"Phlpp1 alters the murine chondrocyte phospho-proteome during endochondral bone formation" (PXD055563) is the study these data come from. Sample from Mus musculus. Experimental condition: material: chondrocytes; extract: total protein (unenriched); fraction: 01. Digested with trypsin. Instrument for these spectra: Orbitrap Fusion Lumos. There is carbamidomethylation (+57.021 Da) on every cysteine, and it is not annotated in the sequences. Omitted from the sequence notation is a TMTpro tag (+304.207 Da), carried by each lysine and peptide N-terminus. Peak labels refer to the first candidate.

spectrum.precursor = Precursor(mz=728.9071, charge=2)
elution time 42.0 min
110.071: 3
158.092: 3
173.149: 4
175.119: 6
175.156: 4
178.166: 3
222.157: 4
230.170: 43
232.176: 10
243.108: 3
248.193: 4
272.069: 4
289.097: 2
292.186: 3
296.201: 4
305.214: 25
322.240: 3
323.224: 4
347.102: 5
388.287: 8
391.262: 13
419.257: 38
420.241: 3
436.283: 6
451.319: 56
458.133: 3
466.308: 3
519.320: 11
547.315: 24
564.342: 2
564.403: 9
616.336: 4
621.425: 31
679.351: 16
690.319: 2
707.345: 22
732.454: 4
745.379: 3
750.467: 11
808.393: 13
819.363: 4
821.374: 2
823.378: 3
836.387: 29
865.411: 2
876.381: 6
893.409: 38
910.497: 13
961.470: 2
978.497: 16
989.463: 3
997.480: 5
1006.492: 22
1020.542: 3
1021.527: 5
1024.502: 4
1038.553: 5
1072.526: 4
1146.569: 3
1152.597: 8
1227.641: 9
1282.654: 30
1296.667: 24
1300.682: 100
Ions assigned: [(289.10, "internal QC"), (305.21, "tag ion"), (347.10, "internal CEG"), (391.26, "a1"), (419.26, "b1"), (451.32, "y1"), (519.32, "a2"), (547.32, "b2"), (564.40, "y2"), (621.43, "y3"), (679.35, "a3"), (690.32, "b3-NH3"), (707.35, "b3"), (732.45, "y4-H2O"), (750.47, "y4"), (808.39, "a4"), (819.36, "b4-NH3"), (836.39, "b4"), (865.41, "a5"), (876.38, "b5-NH3"), (893.41, "b5"), (910.50, "y5"), (978.50, "a6"), (989.46, "b6-NH3"), (1006.49, "b6"), (1020.54, "y6-H2O"), (1021.53, "y6-NH3"), (1038.55, "y6")]
Best candidate: NQCEGIK
Conf.: 0.99
Modifications: only the fixed ones; Monoisotopic mass: 1455.8001 Da; Precursor error: -0.3 ppm; Matched intensity: 57%; Cleavages seen: 6 of 6; Source protein: Exportin-1 (Xpo1, Q6P5F9); Order not fixed by the main ion series: none